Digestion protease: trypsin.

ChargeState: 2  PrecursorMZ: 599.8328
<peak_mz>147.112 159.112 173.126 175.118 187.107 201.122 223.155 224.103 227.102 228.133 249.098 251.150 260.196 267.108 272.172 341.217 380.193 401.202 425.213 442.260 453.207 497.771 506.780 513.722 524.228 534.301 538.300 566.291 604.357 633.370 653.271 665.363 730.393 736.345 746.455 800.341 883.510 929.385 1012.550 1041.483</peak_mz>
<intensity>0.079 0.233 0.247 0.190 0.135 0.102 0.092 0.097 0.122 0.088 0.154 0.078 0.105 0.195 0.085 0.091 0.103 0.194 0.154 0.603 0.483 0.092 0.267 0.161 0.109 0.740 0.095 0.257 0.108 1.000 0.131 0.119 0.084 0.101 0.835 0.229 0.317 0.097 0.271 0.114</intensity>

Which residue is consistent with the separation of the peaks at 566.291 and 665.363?
With a residue mass of 99.068, valine (V) matches the gap of 99.072.

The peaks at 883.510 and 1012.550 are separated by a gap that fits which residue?
A difference of 129.040 is observed; it matches glutamate (E), residue mass 129.043.

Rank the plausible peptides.
SVEHIVPVYR (secure, 99%)

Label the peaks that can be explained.
175.118,y1
534.301,y4
633.370,y5
746.455,y6
883.510,y7
442.260,y7++
1012.550,y8
506.780,y8++
187.107,b2
453.207,b4
566.291,b5
665.363,b6
497.771,y8-H2O++
159.112,a2
425.213,a4
538.300,a5
223.155,internal-HI-CO
249.098,internal-EH-H2O
251.150,internal-HI
267.108,internal-EH
380.193,internal-EHI

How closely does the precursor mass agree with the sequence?
A theoretical m/z of 599.8326 puts the error at +0.4 ppm.

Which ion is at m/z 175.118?
The m/z 175.118 peak is y1, meaning the last residue (R), charge 1+.

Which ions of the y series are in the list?
y1, y4, y5, y6, y7 and y8.

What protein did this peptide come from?
Probable alpha,alpha-trehalose-phosphate synthase [UDP-forming] 8 (TPS8, Q0WUI9), residues 573 to 582 (not unique: other genes encoding it, 3).